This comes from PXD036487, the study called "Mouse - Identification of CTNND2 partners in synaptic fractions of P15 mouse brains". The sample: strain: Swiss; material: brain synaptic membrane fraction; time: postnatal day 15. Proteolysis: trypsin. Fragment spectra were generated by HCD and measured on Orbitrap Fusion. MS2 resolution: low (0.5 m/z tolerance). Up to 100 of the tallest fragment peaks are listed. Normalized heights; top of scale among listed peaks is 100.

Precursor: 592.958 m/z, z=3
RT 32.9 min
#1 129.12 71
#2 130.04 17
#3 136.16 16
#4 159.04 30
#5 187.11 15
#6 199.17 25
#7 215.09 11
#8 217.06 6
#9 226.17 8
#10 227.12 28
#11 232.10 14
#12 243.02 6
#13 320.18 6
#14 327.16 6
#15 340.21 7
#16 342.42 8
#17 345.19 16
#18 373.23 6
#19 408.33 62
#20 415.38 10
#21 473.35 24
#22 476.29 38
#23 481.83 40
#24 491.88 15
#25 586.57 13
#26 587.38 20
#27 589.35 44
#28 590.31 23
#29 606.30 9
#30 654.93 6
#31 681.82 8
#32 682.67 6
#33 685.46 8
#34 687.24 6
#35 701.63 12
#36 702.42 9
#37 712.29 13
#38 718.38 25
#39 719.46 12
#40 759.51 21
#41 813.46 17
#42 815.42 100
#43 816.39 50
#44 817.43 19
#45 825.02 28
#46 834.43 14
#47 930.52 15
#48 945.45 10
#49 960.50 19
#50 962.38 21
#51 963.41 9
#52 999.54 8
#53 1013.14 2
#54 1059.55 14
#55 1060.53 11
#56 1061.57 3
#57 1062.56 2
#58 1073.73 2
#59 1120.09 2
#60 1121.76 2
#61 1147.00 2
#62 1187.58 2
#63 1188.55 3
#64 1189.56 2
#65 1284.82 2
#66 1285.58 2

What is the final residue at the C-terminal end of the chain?
Arginine (R).

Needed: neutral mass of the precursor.
1775.852 Da, the result of (m/z minus 1.00728) times 3.

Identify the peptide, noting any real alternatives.
1. KMDTNKEDPELMLGR [almost certain, 99%]

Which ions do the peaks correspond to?
215.09 (y2-NH3), 232.10 (y2), 243.02 (b2-NH3), 327.16 (y3-H2O), 345.19 (y3), 408.33 (y7++), 415.38 (b7-H2O++), 476.29 (y4), 481.83 (b8++), 589.35 (y5), 718.38 (y6 or b6), 759.51 (y13++), 815.42 (y7), 816.39 (y7 isotope), 825.02 (y14++), 930.52 (y8), 962.38 (b8), 963.41 (b8 isotope), 1059.55 (y9 or b9), 1187.58 (y10), 1188.55 (b10), 1189.56 (b10 isotope)

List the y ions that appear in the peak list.
y2, y3, y4, y5, y7, y8, y10, y13 and y14.

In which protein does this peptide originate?
Serine/threonine-protein kinase mTOR (Mtor, Q9JLN9), residues 1466 to 1480.

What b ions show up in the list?
b8 and b10.

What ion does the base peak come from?
m/z 815.42 is y7: the last 7 residues (PELMLGR), charge 1+.